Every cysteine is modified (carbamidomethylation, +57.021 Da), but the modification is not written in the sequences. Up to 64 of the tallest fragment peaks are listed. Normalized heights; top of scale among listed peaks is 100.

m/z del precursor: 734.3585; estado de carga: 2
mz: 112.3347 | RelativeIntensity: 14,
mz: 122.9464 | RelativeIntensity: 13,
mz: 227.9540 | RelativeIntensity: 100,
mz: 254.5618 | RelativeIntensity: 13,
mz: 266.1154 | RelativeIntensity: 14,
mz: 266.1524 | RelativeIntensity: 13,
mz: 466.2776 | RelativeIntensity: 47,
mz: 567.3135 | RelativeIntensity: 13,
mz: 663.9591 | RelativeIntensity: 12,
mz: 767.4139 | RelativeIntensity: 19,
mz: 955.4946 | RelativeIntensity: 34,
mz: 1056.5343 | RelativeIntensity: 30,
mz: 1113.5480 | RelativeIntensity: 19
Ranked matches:
1. EGPAGTTSEATPPPR: 90%
Formula: C61H98N18O24; Bond coverage: 5 of 14; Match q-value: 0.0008; Protein: LRP chaperone MESD (Mesd, G5BEZ0); Protein positions: 31-45; Protein's organism: Heterocephalus glaber; Peptide ends: one end was not made by the enzyme; Stretches of unproven order: E1-A4, T7-S8, E9-T11, P12-R15
Ion assignments:
- y(4), 466.2776
- y(7) +EAT, 767.4139
- y(9) +TS, 955.4946
- y(10) +T, 1056.5343
- y(11) +G, 1113.5480
- b(3)-18, 266.1154

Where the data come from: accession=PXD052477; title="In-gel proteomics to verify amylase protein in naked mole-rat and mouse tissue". The study covers Mus musculus and Heterocephalus glaber. The peptides result from digestion with trypsin. Fragment spectra were generated by HCD and measured on Orbitrap Exploris 480.